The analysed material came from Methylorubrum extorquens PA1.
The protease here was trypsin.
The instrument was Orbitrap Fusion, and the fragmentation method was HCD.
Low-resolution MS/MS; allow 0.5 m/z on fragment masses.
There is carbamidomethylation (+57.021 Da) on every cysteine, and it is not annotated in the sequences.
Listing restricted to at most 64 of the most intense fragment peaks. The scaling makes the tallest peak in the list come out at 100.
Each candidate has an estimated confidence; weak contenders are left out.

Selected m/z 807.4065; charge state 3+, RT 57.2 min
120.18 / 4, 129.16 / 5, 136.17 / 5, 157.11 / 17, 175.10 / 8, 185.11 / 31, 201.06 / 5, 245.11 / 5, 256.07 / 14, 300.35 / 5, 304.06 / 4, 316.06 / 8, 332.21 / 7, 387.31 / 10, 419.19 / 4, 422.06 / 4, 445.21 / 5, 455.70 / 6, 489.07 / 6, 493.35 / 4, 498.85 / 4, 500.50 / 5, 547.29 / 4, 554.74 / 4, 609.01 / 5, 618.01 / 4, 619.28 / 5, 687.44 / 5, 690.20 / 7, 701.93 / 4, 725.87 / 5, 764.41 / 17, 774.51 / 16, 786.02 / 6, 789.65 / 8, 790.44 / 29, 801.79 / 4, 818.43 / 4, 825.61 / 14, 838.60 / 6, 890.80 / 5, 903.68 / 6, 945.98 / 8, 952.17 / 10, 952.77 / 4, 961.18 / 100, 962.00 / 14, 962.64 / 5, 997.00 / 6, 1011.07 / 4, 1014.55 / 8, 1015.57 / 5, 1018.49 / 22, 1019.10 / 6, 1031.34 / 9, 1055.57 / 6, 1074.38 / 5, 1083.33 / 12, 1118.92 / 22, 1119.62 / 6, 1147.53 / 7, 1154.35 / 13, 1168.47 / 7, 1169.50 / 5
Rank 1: LAAEDPSFRVSTDQESGQTILR 99%
Mods: none; Molecular formula: C102H166N30O38; Calculated monoisotopic mass: 2419.1979 Da; Precursor mass error: -0.1 ppm; Share of listed intensity explained: 50%; Bond coverage: 10 of 21; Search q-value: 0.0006; Protein match: Elongation factor G (fusA, A9W4P8); Species: Methylorubrum extorquens; Observed mass: 2419.198 Da; Stretches of unproven order: P6-D13, Q14-E15, Q18-L21
Annotation: 175.10: y1; 316.06: y5(2+); 687.44: y6; 774.51: y7; 1031.34: y9; 961.18: y17(2+); 1018.49: y18(2+); 1083.33: y19(2+); 1118.92: y20(2+); 1154.35: y21(2+); 185.11: b2; 256.07: b3; 1014.55: y9-17; 952.17: y17-18(2+); 157.11: a2 or y1-18; 120.18: imm(F); 1015.57: y9-17 isotope